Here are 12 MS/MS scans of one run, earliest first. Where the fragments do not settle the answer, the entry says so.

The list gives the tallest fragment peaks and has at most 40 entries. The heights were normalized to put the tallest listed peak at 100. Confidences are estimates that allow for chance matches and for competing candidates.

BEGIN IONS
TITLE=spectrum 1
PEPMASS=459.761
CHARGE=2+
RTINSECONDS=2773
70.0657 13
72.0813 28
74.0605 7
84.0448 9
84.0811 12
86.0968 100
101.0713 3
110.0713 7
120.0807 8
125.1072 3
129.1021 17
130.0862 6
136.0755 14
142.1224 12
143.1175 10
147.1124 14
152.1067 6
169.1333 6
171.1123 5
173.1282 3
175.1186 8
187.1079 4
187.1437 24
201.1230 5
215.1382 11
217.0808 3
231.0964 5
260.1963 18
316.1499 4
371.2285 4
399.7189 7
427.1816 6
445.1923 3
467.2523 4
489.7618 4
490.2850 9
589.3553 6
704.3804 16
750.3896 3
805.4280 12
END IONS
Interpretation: LTN(+0.98)VTELK (near certain, 99%)
What each peak is:
- imm(V), 72.0813
- imm(T), 74.0605
- imm(E-H2O), 84.0448
- imm(K-NH3), 84.0811
- imm(L/I), 86.0968
- y1-H2O+, 129.1021
- y1-NH3+, 130.0862
- y1+, 147.1124
- internal VT-CO, 173.1282
- a2+, 187.1437
- internal VT, 201.1230
- b2+, 215.1382
- internal TN(+0.98), 217.0808
- internal TE, 231.0964
- y2+, 260.1963
- internal TN(+0.98)V, 316.1499
- y3-H2O+, 371.2285
- internal N(+0.98)VTE, 445.1923
- y4+, 490.2850
- y5+, 589.3553
- y6+, 704.3804
- y7+, 805.4280

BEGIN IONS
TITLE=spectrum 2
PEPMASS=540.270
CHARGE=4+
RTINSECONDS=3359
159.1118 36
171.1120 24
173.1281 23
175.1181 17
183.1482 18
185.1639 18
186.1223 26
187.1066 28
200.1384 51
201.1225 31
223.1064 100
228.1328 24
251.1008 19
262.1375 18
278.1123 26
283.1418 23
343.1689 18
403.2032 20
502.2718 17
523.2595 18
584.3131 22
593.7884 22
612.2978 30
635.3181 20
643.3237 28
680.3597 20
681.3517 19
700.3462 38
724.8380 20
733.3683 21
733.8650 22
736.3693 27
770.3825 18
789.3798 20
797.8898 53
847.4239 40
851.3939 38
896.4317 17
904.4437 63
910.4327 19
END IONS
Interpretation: VSYNVEATRVEQRTDFDK via the M+1 peak (very likely, 90%)
What each peak is:
- a2+, 159.1118
- b2+, 187.1066
- y2+, 262.1375
- y12++, 733.3683
- y12++ M+1, 733.8650
- y13-NH3++, 789.3798
- y13++, 797.8898
- y14++, 847.4239
- y15++, 904.4437

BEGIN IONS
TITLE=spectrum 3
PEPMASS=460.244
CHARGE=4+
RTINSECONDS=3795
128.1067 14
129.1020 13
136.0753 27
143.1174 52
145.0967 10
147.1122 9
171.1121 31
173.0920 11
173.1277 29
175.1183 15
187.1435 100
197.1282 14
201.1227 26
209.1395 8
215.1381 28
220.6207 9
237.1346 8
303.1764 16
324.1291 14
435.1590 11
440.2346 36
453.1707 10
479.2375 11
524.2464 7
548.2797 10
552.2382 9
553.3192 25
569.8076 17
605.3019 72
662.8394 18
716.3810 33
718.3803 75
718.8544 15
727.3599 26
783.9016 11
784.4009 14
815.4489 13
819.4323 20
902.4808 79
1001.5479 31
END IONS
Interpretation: unknown

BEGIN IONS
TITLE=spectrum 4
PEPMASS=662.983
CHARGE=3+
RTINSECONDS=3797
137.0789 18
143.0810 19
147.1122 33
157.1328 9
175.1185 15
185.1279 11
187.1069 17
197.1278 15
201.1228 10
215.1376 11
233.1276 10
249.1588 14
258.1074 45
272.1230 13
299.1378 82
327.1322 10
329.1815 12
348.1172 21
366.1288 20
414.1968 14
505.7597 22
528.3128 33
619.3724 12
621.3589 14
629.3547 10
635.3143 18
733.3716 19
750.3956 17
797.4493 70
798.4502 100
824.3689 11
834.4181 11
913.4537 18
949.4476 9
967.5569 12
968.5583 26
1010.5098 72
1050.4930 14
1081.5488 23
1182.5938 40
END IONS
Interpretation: YYN(+0.98)SYITAPYETSASKK (very likely, 90%)
What each peak is:
- y1+, 147.1122
- a2+, 299.1378
- b2+, 327.1322
- internal YN(+0.98)S-H2O, 348.1172
- internal YN(+0.98)S, 366.1288
- y9++, 505.7597
- y6+, 621.3589
- y7-NH3+, 733.3716
- y7+, 750.3956
- y8+, 913.4537
- y9+, 1010.5098
- y10+, 1081.5488
- y11+, 1182.5938

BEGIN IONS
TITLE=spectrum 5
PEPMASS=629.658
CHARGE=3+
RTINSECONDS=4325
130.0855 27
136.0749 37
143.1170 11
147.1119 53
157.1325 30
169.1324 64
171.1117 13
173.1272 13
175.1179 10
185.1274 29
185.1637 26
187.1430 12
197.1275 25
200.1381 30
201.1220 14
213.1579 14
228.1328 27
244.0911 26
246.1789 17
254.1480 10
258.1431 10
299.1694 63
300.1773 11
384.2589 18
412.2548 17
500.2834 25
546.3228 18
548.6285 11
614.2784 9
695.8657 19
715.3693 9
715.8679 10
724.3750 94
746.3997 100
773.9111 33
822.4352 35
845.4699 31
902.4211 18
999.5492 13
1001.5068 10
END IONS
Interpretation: AGDPVGPIRFESN(+0.98)QATVK (likely, 80%) / AGDPVGPIRFESNQ(+0.98)ATVK (long shot, 5%)
Same sequence; the site is what is uncertain.
What each peak is for the first candidate:
- y1-NH3+, 130.0855
- y1+, 147.1119
- y4-NH3++, 201.1220
- b3+, 244.0911
- y2+, 246.1789
- internal PVG, 254.1480
- y5+, 546.3228
- y15+++, 548.6285
- y12++, 695.8657
- y13-H2O++, 715.3693
- y13-NH3++, 715.8679
- y13++, 724.3750
- y14++, 773.9111
- y15++, 822.4352

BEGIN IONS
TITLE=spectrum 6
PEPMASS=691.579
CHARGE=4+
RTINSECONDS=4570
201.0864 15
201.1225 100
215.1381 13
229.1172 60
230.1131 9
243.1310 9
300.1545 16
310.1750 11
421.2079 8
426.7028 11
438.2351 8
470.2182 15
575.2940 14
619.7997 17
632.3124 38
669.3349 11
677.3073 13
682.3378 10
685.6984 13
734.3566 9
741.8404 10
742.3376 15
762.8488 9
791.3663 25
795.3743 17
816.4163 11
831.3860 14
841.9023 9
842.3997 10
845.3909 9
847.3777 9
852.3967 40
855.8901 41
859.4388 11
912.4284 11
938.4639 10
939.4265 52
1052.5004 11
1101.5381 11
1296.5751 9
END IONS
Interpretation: DLAESNKDTIHVEDELTGYGHQYK via the M+1 peak (very likely, 90%)
What each peak is:
- internal AE, 201.0864
- a2+, 201.1225
- internal TI, 215.1381
- b2+, 229.1172
- internal EL, 243.1310
- b3+, 300.1545
- y2+, 310.1750
- y3-NH3+, 421.2079
- y7++, 426.7028
- y3+, 438.2351
- y4+, 575.2940
- y5+, 632.3124
- y6+, 795.3743
- y22+++, 845.3909
- y7+, 852.3967

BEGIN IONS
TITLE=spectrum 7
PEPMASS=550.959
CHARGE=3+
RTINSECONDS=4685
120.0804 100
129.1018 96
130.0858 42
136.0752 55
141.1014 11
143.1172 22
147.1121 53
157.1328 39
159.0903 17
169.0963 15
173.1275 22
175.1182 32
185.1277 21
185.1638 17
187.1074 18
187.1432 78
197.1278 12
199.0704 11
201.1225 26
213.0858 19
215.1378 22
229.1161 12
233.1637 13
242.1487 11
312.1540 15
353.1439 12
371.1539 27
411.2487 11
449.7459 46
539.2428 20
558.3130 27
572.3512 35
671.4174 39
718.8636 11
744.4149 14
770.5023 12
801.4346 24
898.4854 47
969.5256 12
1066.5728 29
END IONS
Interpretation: TLPN(+0.98)SAPAPGSVFHVR (very likely, 90%)
What each peak is:
- imm(F), 120.0804
- internal AP-CO, 141.1014
- internal AP, 169.0963
- y1+, 175.1182
- internal SV, 187.1074
- a2+, 187.1432
- b2-H2O+, 197.1278
- internal PN(+0.98), 213.0858
- b2+, 215.1378
- internal PN(+0.98)SA, 371.1539
- y3+, 411.2487
- y8++, 449.7459
- internal PN(+0.98)SAPA, 539.2428
- y4+, 558.3130
- y14++, 718.8636
- y6+, 744.4149
- y7+, 801.4346
- y8+, 898.4854
- y9+, 969.5256
- y10+, 1066.5728

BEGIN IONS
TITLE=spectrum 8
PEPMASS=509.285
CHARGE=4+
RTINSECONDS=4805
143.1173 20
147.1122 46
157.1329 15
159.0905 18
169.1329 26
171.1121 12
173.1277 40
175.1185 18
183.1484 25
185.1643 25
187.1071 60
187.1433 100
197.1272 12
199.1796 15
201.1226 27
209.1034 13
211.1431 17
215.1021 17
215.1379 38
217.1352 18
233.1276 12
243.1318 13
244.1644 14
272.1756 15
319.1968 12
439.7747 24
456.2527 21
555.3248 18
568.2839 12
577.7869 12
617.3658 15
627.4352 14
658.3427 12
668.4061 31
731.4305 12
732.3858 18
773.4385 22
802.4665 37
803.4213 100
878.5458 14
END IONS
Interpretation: M(+15.99)KKWEYATVPLLVHATK via the M+3 peak (very likely, 90%)
What each peak is:
- y1+, 147.1122
- imm(W), 159.0905
- y3+, 319.1968
- y8++, 439.7747
- y4+, 456.2527
- y5+, 555.3248
- b9-H2O++, 568.2839
- y6+, 668.4061
- y8+, 878.5458

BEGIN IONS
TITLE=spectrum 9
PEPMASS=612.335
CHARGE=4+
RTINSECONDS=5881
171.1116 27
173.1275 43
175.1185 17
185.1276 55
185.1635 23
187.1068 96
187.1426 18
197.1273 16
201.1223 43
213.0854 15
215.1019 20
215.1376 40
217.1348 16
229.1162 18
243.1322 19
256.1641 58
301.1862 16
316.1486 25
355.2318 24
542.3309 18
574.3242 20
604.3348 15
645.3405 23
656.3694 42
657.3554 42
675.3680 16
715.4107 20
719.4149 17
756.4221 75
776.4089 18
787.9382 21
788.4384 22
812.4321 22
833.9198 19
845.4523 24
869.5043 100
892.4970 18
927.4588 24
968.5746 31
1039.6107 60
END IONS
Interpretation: DVSLDLLDHGILVKDTHGQTLR via the M+1 peak (very likely, 90%)
What each peak is:
- y1+, 175.1185
- a2+, 187.1068
- b2+, 215.1019
- internal SLD, 316.1486
- y5+, 574.3242
- y13++, 719.4149
- b7+, 756.4221
- y14++, 787.9382
- y14++ M+1, 788.4384
- y7+, 812.4321
- y15++, 845.4523
- y8+, 927.4588

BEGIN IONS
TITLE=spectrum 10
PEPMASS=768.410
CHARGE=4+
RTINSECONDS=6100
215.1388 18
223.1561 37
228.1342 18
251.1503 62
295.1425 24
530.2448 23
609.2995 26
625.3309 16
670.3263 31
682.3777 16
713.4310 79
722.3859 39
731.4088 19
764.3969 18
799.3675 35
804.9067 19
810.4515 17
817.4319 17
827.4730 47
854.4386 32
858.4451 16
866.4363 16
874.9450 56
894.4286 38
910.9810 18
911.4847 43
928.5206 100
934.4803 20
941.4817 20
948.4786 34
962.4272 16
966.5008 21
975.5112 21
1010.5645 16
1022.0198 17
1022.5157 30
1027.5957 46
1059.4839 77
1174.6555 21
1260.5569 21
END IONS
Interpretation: HLTEQIGDKVQIVGDDFFVTNPERLAK via the M+1 peak (near certain, 99%)
What each peak is:
- internal LT, 215.1388
- a2+, 223.1561
- internal VQ, 228.1342
- b2+, 251.1503
- internal FF, 295.1425
- b5+, 609.2995
- b11++, 625.3309
- y6+, 713.4310
- b6+, 722.3859
- b13++, 731.4088
- y14++, 804.9067
- y7-NH3+, 810.4515
- b15++, 817.4319
- y7+, 827.4730
- y15++, 854.4386
- b16-NH3++, 866.4363
- b16++, 874.9450
- b8+, 894.4286
- y16++, 910.9810
- y16++ M+1, 911.4847
- y8+, 928.5206
- b17++, 948.4786
- y17-NH3++, 966.5008
- y9-NH3+, 1010.5645
- b18++, 1022.0198
- b18++ M+1, 1022.5157
- y9+, 1027.5957
- y10+, 1174.6555

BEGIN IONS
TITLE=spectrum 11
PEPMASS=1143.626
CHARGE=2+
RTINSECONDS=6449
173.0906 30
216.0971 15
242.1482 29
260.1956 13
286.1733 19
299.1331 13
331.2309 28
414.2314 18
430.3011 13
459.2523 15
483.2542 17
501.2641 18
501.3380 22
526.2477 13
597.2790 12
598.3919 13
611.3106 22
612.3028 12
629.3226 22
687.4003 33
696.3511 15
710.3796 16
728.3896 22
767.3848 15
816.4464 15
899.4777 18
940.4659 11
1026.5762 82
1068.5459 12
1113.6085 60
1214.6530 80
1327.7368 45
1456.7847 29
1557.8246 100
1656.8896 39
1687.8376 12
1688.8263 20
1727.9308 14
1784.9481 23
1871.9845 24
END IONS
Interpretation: TALQSGAVTEITSPLEGEAVALK via the M+1 peak (very likely, 90%)
What each peak is:
- b2+, 173.0906
- internal QS, 216.0971
- internal LQ, 242.1482
- y2+, 260.1956
- b3+, 286.1733
- y3+, 331.2309
- b4+, 414.2314
- y4+, 430.3011
- b5-H2O+, 483.2542
- b5+, 501.2641
- y5+, 501.3380
- internal PLEGE, 526.2477
- b7-H2O+, 611.3106
- b7+, 629.3226
- y7+, 687.4003
- b8-H2O+, 710.3796
- b8+, 728.3896
- y8+, 816.4464
- b10-H2O+, 940.4659
- y10+, 1026.5762
- y11+, 1113.6085
- y12+, 1214.6530
- y13+, 1327.7368
- y14+, 1456.7847
- y15+, 1557.8246
- y16+, 1656.8896
- y17+, 1727.9308
- y18+, 1784.9481
- y19+, 1871.9845

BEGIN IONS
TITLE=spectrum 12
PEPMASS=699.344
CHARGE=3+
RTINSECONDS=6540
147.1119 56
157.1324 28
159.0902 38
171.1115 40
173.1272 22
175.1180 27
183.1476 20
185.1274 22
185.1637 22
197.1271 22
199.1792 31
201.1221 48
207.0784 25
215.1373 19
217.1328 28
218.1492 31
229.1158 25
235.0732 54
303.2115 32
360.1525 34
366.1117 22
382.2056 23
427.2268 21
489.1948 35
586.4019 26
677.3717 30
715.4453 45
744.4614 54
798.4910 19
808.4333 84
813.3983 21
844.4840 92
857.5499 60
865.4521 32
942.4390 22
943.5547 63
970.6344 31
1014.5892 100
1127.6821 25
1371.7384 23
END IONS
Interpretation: M(+15.99)SMNPFDEIAVEEAVRLK via the M+1 peak (very likely, 95%)
What each peak is:
- y1+, 147.1119
- internal IA-CO, 157.1324
- internal AV, 171.1115
- internal IA, 185.1274
- internal VE-CO, 201.1221
- a2+, 207.0784
- internal VE, 229.1158
- b2+, 235.0732
- internal PFD, 360.1525
- b3+, 366.1117
- internal PFDE, 489.1948
- y5+, 586.4019
- y12-H2O++, 677.3717
- y6+, 715.4453
- y14++, 808.4333
- y7+, 844.4840
- y15++, 865.4521
- y8+, 943.5547
- y9+, 1014.5892
- y10+, 1127.6821
- y12+, 1371.7384

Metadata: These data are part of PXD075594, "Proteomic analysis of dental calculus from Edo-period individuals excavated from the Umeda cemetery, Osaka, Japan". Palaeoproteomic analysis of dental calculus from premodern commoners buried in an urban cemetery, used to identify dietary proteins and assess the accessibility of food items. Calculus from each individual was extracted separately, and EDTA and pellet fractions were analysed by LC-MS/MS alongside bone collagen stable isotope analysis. The digest was prepared with trypsin. Note that the data were acquired on Q Exactive Plus with HCD fragmentation.